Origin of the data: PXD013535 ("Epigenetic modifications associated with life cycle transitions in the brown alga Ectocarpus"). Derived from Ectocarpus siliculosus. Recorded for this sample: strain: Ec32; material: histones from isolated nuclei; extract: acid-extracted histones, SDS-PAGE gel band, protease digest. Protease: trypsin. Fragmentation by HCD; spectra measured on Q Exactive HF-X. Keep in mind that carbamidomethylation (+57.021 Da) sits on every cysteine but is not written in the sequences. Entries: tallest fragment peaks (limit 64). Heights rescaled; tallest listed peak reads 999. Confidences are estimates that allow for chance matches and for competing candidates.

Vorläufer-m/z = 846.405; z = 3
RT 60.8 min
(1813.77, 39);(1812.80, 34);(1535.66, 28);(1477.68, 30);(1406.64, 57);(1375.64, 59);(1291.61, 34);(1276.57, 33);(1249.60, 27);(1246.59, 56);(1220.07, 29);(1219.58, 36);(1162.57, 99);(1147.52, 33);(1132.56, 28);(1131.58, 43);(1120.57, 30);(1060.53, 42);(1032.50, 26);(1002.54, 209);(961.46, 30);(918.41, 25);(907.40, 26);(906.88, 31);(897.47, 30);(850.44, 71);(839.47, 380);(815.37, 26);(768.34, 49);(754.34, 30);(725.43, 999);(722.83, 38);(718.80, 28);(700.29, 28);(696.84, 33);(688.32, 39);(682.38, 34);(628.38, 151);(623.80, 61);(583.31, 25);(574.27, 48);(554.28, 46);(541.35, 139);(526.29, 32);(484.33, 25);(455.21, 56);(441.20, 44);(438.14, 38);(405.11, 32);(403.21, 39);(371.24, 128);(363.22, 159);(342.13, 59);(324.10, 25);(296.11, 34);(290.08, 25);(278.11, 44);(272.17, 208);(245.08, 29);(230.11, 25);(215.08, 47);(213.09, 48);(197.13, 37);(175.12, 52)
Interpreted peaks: y1 +R 175.12, y2 +P 272.17, y3 +V 371.24, y4 +I 484.33, y5 +G 541.35, y6 +S 628.38, y7 +P 725.43, y7(2+) 363.22, y8 +N 839.47, y9 +Y 1002.54, y10 +C 1162.57, y11 +E 1291.61, y12 +D 1406.64, y13 +A 1477.68, y21(2+) 1219.58, b2 +VP 197.13, b4 +DE 441.20, b5 +L 554.28, b6 +K 682.38, b8 +TN 897.47, b9 +Y 1060.53, b10 +A 1131.58, b11 +D 1246.59, b11(2+) 623.80, b12 +E 1375.64, b12(2+) 688.32, b13 +C 1535.66, b13(2+) 768.34, b15(2+) +YN 906.88, a5 526.29, int. PD 213.09, int. DE 245.08, int. NY 278.11, int. EC 290.08, int. CY-CO 296.11, int. CY 324.10, int. PDE 342.13, int. DEC 405.11, int. CYN 438.14, int. PDEL 455.21, int. PDELK 583.31
Hits:
  VPDELKTNYADECYNPSGIVPR - 0.99
Cleavages seen: 19 of 21 | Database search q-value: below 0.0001 | Protein match: Delta-aminolevulinic acid dehydratase (ALAD, D8LEC7) | Location: 164-185 | Taxon: Ectocarpus siliculosus | Measured neutral mass: 2536.193 Da